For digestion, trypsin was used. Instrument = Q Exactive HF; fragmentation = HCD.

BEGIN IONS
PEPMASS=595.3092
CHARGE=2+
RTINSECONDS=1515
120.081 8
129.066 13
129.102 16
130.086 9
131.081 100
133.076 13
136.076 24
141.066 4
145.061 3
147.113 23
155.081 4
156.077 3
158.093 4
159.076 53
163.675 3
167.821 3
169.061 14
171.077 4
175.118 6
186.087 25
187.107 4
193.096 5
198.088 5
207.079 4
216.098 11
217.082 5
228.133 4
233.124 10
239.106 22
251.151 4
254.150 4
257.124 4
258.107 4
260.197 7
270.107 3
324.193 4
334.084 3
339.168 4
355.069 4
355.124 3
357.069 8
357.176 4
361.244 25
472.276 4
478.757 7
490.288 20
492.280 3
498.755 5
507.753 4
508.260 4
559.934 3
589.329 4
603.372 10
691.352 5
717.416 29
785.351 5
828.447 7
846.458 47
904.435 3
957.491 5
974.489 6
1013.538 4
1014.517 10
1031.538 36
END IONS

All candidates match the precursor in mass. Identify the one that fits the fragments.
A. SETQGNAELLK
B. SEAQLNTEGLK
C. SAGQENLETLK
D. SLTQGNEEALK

Pick C, SAGQENLETLK.

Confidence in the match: confident
Interpreted peaks:
AG internal 129.066
y1-H2O 129.102
y1-NH3 130.086
a2 131.081
b2-H2O 141.066
y1 147.113
GQ-CO internal 158.093
b2 159.076
GQ internal 186.087
b3-H2O 198.088
b3 216.098
NL internal 228.133
AGQ internal 257.124
QE internal 258.107
y2 260.197
ENL-H2O internal 339.168
ENL internal 357.176
y3 361.244
y4-H2O 472.276
y8-H2O^2 478.757
y4 490.288
y5 603.372
y6 717.416
y7-H2O 828.447
y7 846.458
y8-NH3 957.491
y9-NH3 1014.517
y9 1031.538